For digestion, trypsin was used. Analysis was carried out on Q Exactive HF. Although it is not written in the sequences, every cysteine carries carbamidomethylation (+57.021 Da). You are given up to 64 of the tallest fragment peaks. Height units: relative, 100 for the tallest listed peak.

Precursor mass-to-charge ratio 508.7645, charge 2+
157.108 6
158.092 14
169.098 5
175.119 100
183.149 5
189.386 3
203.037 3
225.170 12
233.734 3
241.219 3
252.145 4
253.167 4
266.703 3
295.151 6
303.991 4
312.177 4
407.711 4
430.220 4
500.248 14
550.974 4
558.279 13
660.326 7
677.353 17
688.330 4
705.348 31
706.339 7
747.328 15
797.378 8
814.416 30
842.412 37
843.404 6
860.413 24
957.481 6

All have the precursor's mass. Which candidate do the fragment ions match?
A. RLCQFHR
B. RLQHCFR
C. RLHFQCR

Best fit: A

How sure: 0.99
What each peak is: 157.108: y1-18, 158.092: y1-17, 175.119: y1, 253.167: b2-17, 295.151: y2-17, 312.177: y2, 430.220: b3, 500.248: parent-17^2, 558.279: b4, 677.353: a5, 688.330: b5-17, 705.348: b5, 747.328: y5, 814.416: a6, 842.412: b6, 843.404: y6-17, 860.413: y6